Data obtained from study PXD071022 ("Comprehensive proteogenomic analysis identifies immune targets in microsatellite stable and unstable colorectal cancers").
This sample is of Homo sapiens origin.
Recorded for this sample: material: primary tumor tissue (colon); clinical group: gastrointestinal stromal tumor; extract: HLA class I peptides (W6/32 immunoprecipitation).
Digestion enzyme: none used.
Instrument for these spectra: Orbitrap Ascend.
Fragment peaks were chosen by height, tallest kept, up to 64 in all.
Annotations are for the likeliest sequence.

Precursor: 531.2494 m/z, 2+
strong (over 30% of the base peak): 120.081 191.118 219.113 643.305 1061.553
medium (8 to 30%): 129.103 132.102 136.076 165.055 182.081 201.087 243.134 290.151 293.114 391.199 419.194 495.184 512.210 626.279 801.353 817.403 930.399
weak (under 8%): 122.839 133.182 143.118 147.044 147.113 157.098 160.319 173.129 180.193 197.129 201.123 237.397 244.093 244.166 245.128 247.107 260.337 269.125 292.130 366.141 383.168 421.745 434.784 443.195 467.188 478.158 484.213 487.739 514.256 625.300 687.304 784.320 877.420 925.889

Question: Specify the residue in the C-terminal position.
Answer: Leucine or isoleucine, L/I.

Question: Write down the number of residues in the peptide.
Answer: 10 residues long.

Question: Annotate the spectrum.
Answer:
* 132.102 = y1 +L
* 643.305 = y6
* 219.113 = b2 +FA
* 290.151 = b3 +A
* 419.194 = b4 +E
* 687.304 = b7 +PGN
* 801.353 = b8 +N
* 930.399 = b9 +E
* 243.134 = y2-H2O
* 625.300 = y6-H2O
* 626.279 = y6-NH3
* 784.320 = b8-NH3
* 191.118 = a2
* 391.199 = a4
* 201.087 = int(AE)
* 244.093 = int(NE)
* 269.125 = int(PGN)
* 383.168 = int(PGNN)
* 512.210 = int(PGNNE)
* 120.081 = F immonium

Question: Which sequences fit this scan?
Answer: FAAEPGNNEL (confidence 99%)

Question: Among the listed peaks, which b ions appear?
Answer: b2, b3, b4, b7, b8 and b9.

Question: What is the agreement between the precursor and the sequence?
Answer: The m/z calculates to 531.2485, so the error is +1.6 ppm.